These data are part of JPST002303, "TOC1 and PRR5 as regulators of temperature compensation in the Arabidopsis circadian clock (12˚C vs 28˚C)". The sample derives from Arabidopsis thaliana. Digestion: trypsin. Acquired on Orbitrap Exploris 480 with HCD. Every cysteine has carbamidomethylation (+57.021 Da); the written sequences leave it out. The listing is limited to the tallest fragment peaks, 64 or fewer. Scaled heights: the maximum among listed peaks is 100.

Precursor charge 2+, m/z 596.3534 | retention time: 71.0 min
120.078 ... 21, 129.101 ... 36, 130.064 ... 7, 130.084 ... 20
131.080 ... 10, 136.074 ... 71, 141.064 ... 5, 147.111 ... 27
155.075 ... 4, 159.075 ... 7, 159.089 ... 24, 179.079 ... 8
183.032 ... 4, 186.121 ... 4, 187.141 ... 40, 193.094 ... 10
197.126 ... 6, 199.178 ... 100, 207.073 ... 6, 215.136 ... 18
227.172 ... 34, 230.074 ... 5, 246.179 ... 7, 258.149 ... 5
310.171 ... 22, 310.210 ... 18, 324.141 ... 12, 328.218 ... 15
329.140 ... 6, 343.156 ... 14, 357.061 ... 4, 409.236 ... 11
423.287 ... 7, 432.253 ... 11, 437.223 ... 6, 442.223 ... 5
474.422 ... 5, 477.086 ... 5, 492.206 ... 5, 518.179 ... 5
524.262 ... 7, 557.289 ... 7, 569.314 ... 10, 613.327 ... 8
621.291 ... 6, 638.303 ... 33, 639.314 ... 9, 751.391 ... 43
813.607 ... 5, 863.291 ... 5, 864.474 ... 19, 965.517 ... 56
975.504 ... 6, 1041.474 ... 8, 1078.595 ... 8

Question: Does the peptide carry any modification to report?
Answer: No modifications to list.

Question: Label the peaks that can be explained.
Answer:
129.101,y_1-H2O
130.084,y_1-NH3
136.074,Y immonium
147.111,y_1
187.141,internal LT-CO
197.126,internal LT-H2O
199.178,a_2
215.136,internal LT
227.172,b_2
230.074,internal ND
310.171,y_2
310.210,b_3-H2O
328.218,b_3
329.140,internal NDV
343.156,internal IND
409.236,y_3
423.287,b_4-H2O
442.223,internal INDV
524.262,y_4
638.303,y_5
751.391,y_6
864.474,y_7
965.517,y_8
1078.595,y_9

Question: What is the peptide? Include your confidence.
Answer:
- LLTLINDVYK - almost certain